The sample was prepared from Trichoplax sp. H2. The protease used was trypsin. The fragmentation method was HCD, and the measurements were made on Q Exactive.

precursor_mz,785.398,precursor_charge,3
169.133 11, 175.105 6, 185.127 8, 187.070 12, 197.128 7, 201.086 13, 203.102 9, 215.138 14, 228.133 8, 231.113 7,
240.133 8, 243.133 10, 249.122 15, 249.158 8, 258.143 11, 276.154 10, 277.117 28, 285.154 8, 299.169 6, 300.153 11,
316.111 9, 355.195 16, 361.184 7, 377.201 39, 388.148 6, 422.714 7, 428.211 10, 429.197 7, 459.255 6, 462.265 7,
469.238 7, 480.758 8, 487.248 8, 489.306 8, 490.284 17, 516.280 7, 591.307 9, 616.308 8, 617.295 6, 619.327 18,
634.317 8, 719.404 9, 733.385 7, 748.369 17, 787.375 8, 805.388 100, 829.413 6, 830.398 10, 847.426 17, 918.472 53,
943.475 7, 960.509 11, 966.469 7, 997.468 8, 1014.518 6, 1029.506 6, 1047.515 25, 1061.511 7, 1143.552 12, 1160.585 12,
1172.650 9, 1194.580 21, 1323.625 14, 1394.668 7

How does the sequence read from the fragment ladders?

Precursor neutral mass is 2353.172 Da (m/z 785.398, charge state 3+).

y ladder, read from the C-terminal end, beginning with water plus a proton (19.018):
y2 276.154: +257.136 = a gap that may be A + W, or E + K, or R + T (this step gives no order)
y3 377.201: +101.047 = T
y4 490.284: +113.083 = L/I
y5 619.327: +129.043 = E
y6 748.369: +129.042 = E
y7 805.388: +57.019 = G
y8 918.472: +113.084 = L/I
y9 1047.515: +129.043 = E
y10 1194.580: +147.065 = F
y11 1323.625: +129.045 = E
y12 1394.668: +71.043 = A
Whole peptide (MH+) minus the last y ion: 959.51 = a gap that this step does not resolve

b series, reading in from the N-terminus, initial value a proton (1.007):
b2 203.102: +202.095 = a gap that may be A + M, or T + T (this step gives no order)
b(n) 487.248: +284.146 = a gap that may be F + H, or Q + R (this step gives no order)
b(n) 634.317: +147.069 = F
b(n) 733.385: +99.068 = V
b(n) 847.426: +114.041 = N
b(n) 960.509: +113.083 = L/I
b(n) 1160.585: +200.076 = a gap that may be A + E (this step gives no order)

Together the steps give [gap 202.095][gap 284.146]FVNLAEFELGEELT[gap 257.136], with each open stretch written as its mass. L stands for leucine or isoleucine, which have the same mass.

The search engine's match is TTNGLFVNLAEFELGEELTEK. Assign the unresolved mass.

202.095: TT, 202.095 by calculation
284.146: NGL, 284.148 by calculation
257.136: EK, 257.138 by calculation
Its calculated mass is 2353.169 Da, and the precursor gives 2353.172.

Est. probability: 99%
Annotation: 805.388 is y7; 918.472 is y8; 377.201 is y3; 277.117 is int. EF; 1047.515 is y9; 1194.580 is y10; 619.327 is y5; 847.426 is b8; 490.284 is y4; 748.369 is y6; 249.122 is int. EF-CO; 1323.625 is y11; 215.138 is int. LT; 201.086 is int. AE; 1143.552 is b11-NH3; 187.070 is int. GE; 1160.585 is b11; 300.153 is int. ELG; 258.143 is y2-H2O; 960.509 is b9; 243.133 is int. EL; 830.398 is b8-NH3; 276.154 is y2; 428.211 is int. NLAE; 316.111 is int. GEE; 203.102 is b2; 487.248 is b5; 285.154 is int. NGL; 185.127 is int. LA; 616.308 is b6-H2O; 634.317 is b6; 228.133 is int. NL; 787.375 is y7-H2O; 197.128 is int. LT-H2O; 1394.668 is y12; 429.197 is int. ELGE; 361.184 is int. FVN; 943.475 is b9-NH3; 469.238 is b5-H2O; 733.385 is b7; 829.413 is b8-H2O; 1029.506 is y9-H2O; 175.105 is a2; 617.295 is b6-NH3; 459.255 is a5; 299.169 is int. NLA; 1014.518 is b10-NH3